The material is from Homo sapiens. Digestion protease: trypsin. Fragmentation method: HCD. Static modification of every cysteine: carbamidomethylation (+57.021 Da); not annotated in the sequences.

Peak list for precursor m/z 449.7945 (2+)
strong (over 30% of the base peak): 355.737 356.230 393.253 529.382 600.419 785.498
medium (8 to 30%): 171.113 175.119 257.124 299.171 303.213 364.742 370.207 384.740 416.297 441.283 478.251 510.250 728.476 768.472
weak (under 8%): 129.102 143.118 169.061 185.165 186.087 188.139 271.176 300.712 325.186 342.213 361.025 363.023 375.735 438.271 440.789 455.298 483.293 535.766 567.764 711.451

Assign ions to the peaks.
175.12 -> y_1 +R, 303.21 -> y_2 +K, 416.30 -> y_3 +L, 529.38 -> y_4 +L, 600.42 -> y_5 +A, 300.71 -> y_5²⁺, 728.48 -> y_6 +Q, 364.74 -> y_6²⁺, 785.50 -> y_7 +G, 393.25 -> y_7²⁺, 171.11 -> b_2 +IG, 299.17 -> b_3 +Q, 370.21 -> b_4 +A, 483.29 -> b_5 +L, 711.45 -> y_6-NH3, 356.23 -> y_6-NH3²⁺, 768.47 -> y_7-NH3, 384.74 -> y_7-NH3²⁺, 143.12 -> a_2, 271.18 -> a_3, 342.21 -> a_4, 455.30 -> a_5, 440.79 -> p-H2O²⁺, 441.28 -> p-NH3²⁺, 186.09 -> internal-GQ, 257.12 -> internal-GQA

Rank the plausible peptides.
IGQALLKR
Confidence: confident, 99%

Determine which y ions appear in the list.
y1, y2, y3, y4, y5, y6 and y7.